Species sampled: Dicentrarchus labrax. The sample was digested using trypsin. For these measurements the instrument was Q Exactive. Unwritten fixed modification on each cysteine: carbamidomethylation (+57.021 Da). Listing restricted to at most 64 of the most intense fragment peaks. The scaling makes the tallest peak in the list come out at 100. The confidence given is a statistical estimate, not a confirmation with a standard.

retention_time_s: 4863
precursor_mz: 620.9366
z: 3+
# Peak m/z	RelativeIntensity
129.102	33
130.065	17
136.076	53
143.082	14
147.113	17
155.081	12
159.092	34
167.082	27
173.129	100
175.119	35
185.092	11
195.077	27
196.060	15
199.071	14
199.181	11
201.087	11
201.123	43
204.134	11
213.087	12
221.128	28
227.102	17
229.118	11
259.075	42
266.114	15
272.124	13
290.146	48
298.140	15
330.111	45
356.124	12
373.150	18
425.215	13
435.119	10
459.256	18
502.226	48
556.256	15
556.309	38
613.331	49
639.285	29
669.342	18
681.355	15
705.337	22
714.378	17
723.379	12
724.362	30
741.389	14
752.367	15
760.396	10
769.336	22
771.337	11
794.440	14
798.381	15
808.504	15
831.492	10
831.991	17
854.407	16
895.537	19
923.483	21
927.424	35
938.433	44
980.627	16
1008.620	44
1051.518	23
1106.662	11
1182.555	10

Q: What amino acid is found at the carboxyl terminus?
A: Arginine (R).

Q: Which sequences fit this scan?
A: EM[Oxidation]AAEMMIGELHPDDR - 99%

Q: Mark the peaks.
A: 175.12 y1 | 290.15 y2 | 502.23 y4 | 639.29 y5 | 752.37 y6 | 938.43 y8 | 1051.52 y9 | 1182.56 y10 | 213.09 b2-CH4SO | 259.08 b2-H2O | 330.11 b3-H2O | 272.12 internal AAE

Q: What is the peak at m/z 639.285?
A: It is y5 at m/z 639.285: the last 5 residues (HPDDR), charge 1+.

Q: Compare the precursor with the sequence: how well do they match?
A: The deviation from the calculated m/z of 620.9357 is +1.5 ppm.

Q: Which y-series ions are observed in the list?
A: y1, y2, y4, y5, y6, y8, y9 and y10.